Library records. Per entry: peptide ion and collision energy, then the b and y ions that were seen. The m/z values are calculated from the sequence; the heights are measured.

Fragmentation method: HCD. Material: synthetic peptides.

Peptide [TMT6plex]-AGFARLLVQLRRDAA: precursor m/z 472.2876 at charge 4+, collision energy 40
	MZ 120.08 | i 56 | assignment immonium F
	MZ 301.21 | i 18 | assignment b1
	MZ 358.23 | i 65 | assignment b2
	MZ 366.72 | i 67 | assignment b5^2+
	MZ 423.26 | i 52 | assignment b6^2+
	MZ 464.77 | i 23 | assignment y8^2+
	MZ 479.81 | i 100 | assignment b7^2+
	MZ 485.64 | i 13 | assignment b11^3+
	MZ 505.30 | i 68 | assignment b3
	MZ 521.31 | i 27 | assignment y9^2+
	MZ 529.34 | i 57 | assignment b8^2+
	MZ 576.33 | i 34 | assignment b4
	MZ 577.85 | i 45 | assignment y10^2+
	MZ 593.37 | i 41 | assignment b9^2+

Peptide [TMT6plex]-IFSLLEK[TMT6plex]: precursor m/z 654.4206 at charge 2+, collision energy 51
	MZ 343.25 | i 100 | assignment b1
	MZ 376.28 | i 43 | assignment y1
	MZ 490.32 | i 64 | assignment b2
	MZ 505.32 | i 24 | assignment y2
	MZ 577.35 | i 80 | assignment b3
	MZ 618.40 | i 15 | assignment y3
	MZ 690.44 | i 14 | assignment b4
	MZ 731.49 | i 3 | assignment y4
	MZ 803.52 | i 3 | assignment b5
	MZ 818.52 | i 4 | assignment y5
	MZ 965.59 | i 2 | assignment y6

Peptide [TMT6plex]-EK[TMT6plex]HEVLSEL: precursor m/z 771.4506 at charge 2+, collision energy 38
	MZ 359.21 | i 4 | assignment b1
	MZ 491.79 | i 100 | assignment b4^2+
	MZ 541.32 | i 71 | assignment b5^2+
	MZ 597.87 | i 45 | assignment b6^2+
	MZ 641.38 | i 17 | assignment b7^2+
	MZ 705.90 | i 21 | assignment b8^2+
	MZ 716.47 | i 3 | assignment b2
	MZ 826.43 | i 3 | assignment y7
	MZ 853.53 | i 2 | assignment b3
	MZ 982.57 | i 4 | assignment b4
	MZ 1081.64 | i 2 | assignment b5
	MZ 1183.69 | i 1 | assignment y8

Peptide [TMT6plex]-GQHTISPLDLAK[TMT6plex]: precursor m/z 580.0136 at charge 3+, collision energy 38
	MZ 276.66 | i 50 | assignment b3^2+
	MZ 287.19 | i 5 | assignment b1
	MZ 327.18 | i 100 | assignment b4^2+
	MZ 376.28 | i 66 | assignment y1
	MZ 383.72 | i 13 | assignment b5^2+
	MZ 415.25 | i 33 | assignment b2
	MZ 427.24 | i 35 | assignment b6^2+
	MZ 443.28 | i 14 | assignment y6^2+
	MZ 447.31 | i 90 | assignment y2
	MZ 475.77 | i 16 | assignment b7^2+
	MZ 532.31 | i 3 | assignment b8^2+
	MZ 552.31 | i 39 | assignment b3
	MZ 560.40 | i 61 | assignment y3
	MZ 589.82 | i 19 | assignment b9^2+
	MZ 653.36 | i 37 | assignment b4
	MZ 675.42 | i 89 | assignment y4
	MZ 766.44 | i 25 | assignment b5
	MZ 788.51 | i 35 | assignment y5
	MZ 853.47 | i 23 | assignment b6
	MZ 885.56 | i 51 | assignment y6
	MZ 972.59 | i 31 | assignment y7
	MZ 1085.68 | i 6 | assignment y8

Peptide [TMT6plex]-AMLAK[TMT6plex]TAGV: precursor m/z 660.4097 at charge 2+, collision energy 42
	MZ 175.11 | i 3 | assignment y2
	MZ 301.21 | i 92 | assignment b1
	MZ 432.25 | i 100 | assignment b2
	MZ 487.32 | i 32 | assignment b5^2+
	MZ 537.84 | i 29 | assignment b6^2+
	MZ 545.33 | i 71 | assignment b3
	MZ 573.36 | i 19 | assignment b7^2+
	MZ 601.87 | i 9 | assignment b8^2+
	MZ 616.37 | i 55 | assignment b4
	MZ 704.45 | i 19 | assignment y5
	MZ 775.49 | i 24 | assignment y6
	MZ 888.57 | i 14 | assignment y7
	MZ 1019.61 | i 14 | assignment y8

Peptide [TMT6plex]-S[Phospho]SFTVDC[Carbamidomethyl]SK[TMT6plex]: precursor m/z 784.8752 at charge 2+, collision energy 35
	MZ 376.28 | i 36 | assignment y1
	MZ 397.17 | i 28 | assignment b1
	MZ 463.31 | i 25 | assignment y2
	MZ 484.20 | i 2 | assignment b2
	MZ 623.34 | i 100 | assignment y3
	MZ 631.27 | i 5 | assignment b3
	MZ 738.37 | i 52 | assignment y4
	MZ 837.43 | i 20 | assignment y5
	MZ 938.48 | i 19 | assignment y6
	MZ 946.41 | i 10 | assignment b6
	MZ 1085.55 | i 7 | assignment y7
	MZ 1172.58 | i 15 | assignment y8

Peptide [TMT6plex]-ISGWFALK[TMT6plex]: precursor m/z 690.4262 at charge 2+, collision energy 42
	MZ 343.25 | i 55 | assignment b1
	MZ 376.28 | i 100 | assignment y1
	MZ 430.29 | i 17 | assignment b2
	MZ 487.31 | i 16 | assignment b3
	MZ 489.36 | i 58 | assignment y2
	MZ 560.40 | i 9 | assignment y3
	MZ 673.39 | i 21 | assignment b4
	MZ 707.47 | i 10 | assignment y4
	MZ 820.46 | i 14 | assignment b5
	MZ 891.49 | i 11 | assignment b6
	MZ 950.57 | i 7 | assignment y6
	MZ 1004.58 | i 5 | assignment b7

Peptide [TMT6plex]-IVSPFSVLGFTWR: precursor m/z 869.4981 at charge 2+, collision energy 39
	MZ 175.12 | i 33 | assignment y1
	MZ 343.25 | i 100 | assignment b1
	MZ 361.20 | i 11 | assignment y2
	MZ 442.32 | i 55 | assignment b2
	MZ 462.25 | i 6 | assignment y3
	MZ 529.35 | i 42 | assignment b3
	MZ 605.32 | i 2 | assignment y10^2+
	MZ 609.31 | i 4 | assignment y4
	MZ 666.34 | i 11 | assignment y5
	MZ 773.48 | i 10 | assignment b5
	MZ 779.42 | i 10 | assignment y6
	MZ 878.49 | i 7 | assignment y7
	MZ 959.58 | i 15 | assignment b7
	MZ 965.52 | i 10 | assignment y8
	MZ 1072.66 | i 7 | assignment b8
	MZ 1112.59 | i 6 | assignment y9
	MZ 1129.68 | i 9 | assignment b9
	MZ 1209.64 | i 41 | assignment y10
	MZ 1276.75 | i 3 | assignment b10
	MZ 1296.67 | i 37 | assignment y11
	MZ 1395.74 | i 44 | assignment y12
	MZ 1563.88 | i 5 | assignment b12

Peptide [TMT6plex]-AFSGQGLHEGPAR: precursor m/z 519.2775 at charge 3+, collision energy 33
	MZ 175.12 | i 19 | assignment y1
	MZ 301.21 | i 5 | assignment b1
	MZ 333.67 | i 100 | assignment y6^2+
	MZ 343.21 | i 9 | assignment y3
	MZ 390.21 | i 10 | assignment y7^2+
	MZ 400.23 | i 79 | assignment y4
	MZ 418.72 | i 13 | assignment y8^2+
	MZ 448.28 | i 8 | assignment b2
	MZ 482.75 | i 1 | assignment y9^2+
	MZ 511.26 | i 11 | assignment y10^2+
	MZ 514.28 | i 59 | assignment b8^2+
	MZ 529.27 | i 82 | assignment y5
	MZ 535.31 | i 10 | assignment b3
	MZ 554.78 | i 3 | assignment y11^2+
	MZ 578.80 | i 25 | assignment b9^2+
	MZ 592.33 | i 17 | assignment b4
	MZ 607.31 | i 12 | assignment b10^2+
	MZ 628.31 | i 5 | assignment y12^2+
	MZ 655.84 | i 3 | assignment b11^2+
	MZ 666.33 | i 51 | assignment y6
	MZ 691.36 | i 8 | assignment b12^2+
	MZ 720.39 | i 11 | assignment b5
	MZ 777.41 | i 49 | assignment b6
	MZ 779.42 | i 8 | assignment y7
	MZ 836.44 | i 8 | assignment y8
	MZ 890.49 | i 33 | assignment b7
	MZ 1021.52 | i 1 | assignment y10
	MZ 1108.55 | i 1 | assignment y11